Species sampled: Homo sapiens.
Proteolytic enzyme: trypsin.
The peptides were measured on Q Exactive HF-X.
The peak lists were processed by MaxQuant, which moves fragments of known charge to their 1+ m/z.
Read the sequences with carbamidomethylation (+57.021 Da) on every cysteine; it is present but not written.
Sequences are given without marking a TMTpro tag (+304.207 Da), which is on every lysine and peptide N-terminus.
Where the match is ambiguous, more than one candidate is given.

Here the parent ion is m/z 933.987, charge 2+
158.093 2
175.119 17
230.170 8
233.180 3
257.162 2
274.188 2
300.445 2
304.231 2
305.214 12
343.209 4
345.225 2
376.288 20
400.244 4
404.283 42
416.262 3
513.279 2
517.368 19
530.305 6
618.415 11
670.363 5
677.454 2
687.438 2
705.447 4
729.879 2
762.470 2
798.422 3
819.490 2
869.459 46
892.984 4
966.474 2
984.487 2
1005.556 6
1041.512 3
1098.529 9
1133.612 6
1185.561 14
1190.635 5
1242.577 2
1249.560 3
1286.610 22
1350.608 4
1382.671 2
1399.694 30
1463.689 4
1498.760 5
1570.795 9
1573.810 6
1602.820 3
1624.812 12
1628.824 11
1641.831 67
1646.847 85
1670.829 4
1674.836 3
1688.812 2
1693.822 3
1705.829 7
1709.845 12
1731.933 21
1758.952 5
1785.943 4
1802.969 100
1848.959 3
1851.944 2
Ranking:
- VLTSGGDAQGM[Oxidation]NAAVR - 99%
Modified residues: oxidation on M11
Molecular formula: C70[13C]7H132N22[15N]2O27S
Calculated mass: 1865.9590 Da
Intensity explained: 44%
Measured neutral mass: 1865.959 Da
Termini: one end was not made by the enzyme
Peak labels: y1+ = 175.119, y2+ = 274.188, y3+ = 345.225, y4+ = 416.262, y5+ = 530.305, y13+ = 1249.560, y14+ = 1350.608, y15+ = 1463.689, b1+ = 404.283, b2+ = 517.368, b3+ = 618.415, b4+ = 705.447, b5+ = 762.470, b6+ = 819.490, b8+ = 1005.556, b9+ = 1133.612, b10+ = 1190.635, y1-NH3+ = 158.093, y2-NH3+ = 257.162, y5-NH3+ = 513.279, y7-CH4SO+ = 670.363, y8-CH4SO+ = 798.422, y9-CH4SO+ = 869.459, y10-CH4SO+ = 984.487, y11-CH4SO+ = 1041.512, y12-CH4SO+ = 1098.529, y13-CH4SO+ = 1185.561, y14-CH4SO+ = 1286.610, y15-CH4SO+ = 1399.694, b4-H2O+ = 687.438, b15-H2O+ = 1674.836, a1+ = 376.288, a4+ = 677.454, whole tag = 305.214